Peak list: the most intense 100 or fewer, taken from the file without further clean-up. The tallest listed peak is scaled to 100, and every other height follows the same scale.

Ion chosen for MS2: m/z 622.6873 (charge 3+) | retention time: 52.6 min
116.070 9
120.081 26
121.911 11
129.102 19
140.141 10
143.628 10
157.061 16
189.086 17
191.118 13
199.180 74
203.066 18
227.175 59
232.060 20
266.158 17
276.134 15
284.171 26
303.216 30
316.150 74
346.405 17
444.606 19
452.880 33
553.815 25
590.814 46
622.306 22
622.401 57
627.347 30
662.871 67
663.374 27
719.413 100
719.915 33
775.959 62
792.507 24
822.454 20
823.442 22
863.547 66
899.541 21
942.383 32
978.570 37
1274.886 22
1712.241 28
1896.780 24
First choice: SDIILAFQDAGLPLKHK, probability 0.99
Mods: none
Chemical formula: C86H140N22O24
Calculated mass: 1865.0411 Da
Share of listed intensity explained: 62%
Backbone bonds with an ion: 10 of 16
Protein's organism: Homo sapiens
Precursor neutral mass: 1865.040 Da
Fragment annotation:
284.171: y2
792.507: y7
863.547: y8
978.570: y9
553.815: y10^2
627.347: y11^2
662.871: y12^2
719.413: y13^2
775.959: y14^2
203.066: b2
316.150: b3
129.102: y1-H2O
266.158: y2-H2O
199.180: int(II-CO)
227.175: int(II)
276.134: int(FQ)
120.081: immonium F
663.374: y12^2 iso1
719.915: y13^2 iso1

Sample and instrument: The material is from Homo sapiens. The protease used was trypsin. MS/MS fragmentation: HCD.